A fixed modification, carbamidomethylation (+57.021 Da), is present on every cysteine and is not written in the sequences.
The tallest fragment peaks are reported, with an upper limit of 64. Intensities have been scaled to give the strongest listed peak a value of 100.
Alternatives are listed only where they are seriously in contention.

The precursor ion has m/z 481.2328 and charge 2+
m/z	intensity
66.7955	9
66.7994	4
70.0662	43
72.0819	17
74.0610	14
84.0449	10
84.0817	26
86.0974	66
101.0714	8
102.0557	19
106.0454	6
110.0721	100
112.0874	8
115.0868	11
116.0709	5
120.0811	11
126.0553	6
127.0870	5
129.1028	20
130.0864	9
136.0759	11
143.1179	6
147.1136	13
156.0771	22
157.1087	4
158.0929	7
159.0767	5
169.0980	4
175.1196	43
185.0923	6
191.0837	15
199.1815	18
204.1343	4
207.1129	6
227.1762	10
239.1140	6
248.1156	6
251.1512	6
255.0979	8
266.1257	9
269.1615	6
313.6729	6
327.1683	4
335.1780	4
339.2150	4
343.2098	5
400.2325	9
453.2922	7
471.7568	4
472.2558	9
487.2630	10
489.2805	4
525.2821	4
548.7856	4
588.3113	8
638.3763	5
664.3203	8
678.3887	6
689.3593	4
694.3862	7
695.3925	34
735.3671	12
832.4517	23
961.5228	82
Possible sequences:
  [+42.0106]-TETTSGPAR (confidence 99%)
Modified residues: acetylation on the N-terminus; Precursor mass error: -0.2 ppm; Share of listed intensity explained: 22%; Bond coverage: 6 of 8; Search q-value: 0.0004; Protein: Vitamin B12-dependent ribonucleotide reductase (nrdJ, A0ABY3YX39); Location: 2-10; Observed mass: 960.451 Da; Order not fixed by the main ion series: T1-E2, P7-A8
Peak annotations:
66.7955	9	none
66.7994	4	none
70.0662	43	P immonium
72.0819	17	none
74.0610	14	T immonium
84.0449	10	E-H2O immonium
84.0817	26	none
86.0974	66	none
101.0714	8	none
102.0557	19	E immonium
106.0454	6	none
110.0721	100	none
112.0874	8	R-NH3 immonium
115.0868	11	none
116.0709	5	a1
120.0811	11	none
126.0553	6	none
127.0870	5	none
129.1028	20	none
130.0864	9	none
136.0759	11	none
143.1179	6	none
147.1136	13	none
156.0771	22	none
157.1087	4	y1-H2O
158.0929	7	y1-NH3
159.0767	5	none
169.0980	4	none
175.1196	43	y1
185.0923	6	none
191.0837	15	none
199.1815	18	none
204.1343	4	none
207.1129	6	none
227.1762	10	none
239.1140	6	none
248.1156	6	none
251.1512	6	none
255.0979	8	b2-H2O
266.1257	9	none
269.1615	6	none
313.6729	6	none
327.1683	4	none
335.1780	4	none
339.2150	4	none
343.2098	5	y3
400.2325	9	y4
453.2922	7	none
471.7568	4	none
472.2558	9	none
487.2630	10	y5
489.2805	4	none
525.2821	4	none
548.7856	4	none
588.3113	8	y6
638.3763	5	none
664.3203	8	none
678.3887	6	none
689.3593	4	y7
694.3862	7	none
695.3925	34	none
735.3671	12	none
832.4517	23	none
961.5228	82	none

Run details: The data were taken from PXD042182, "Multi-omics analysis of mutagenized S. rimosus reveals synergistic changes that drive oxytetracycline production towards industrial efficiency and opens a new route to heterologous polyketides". Sample source (organism): Streptomyces rimosus subsp. rimosus. Conditions of this sample: material: cells. Digestion protease: trypsin. Recorded on Q Exactive HF. Multiply charged fragments may be listed at their singly charged m/z, since the data were charge-deconvoluted.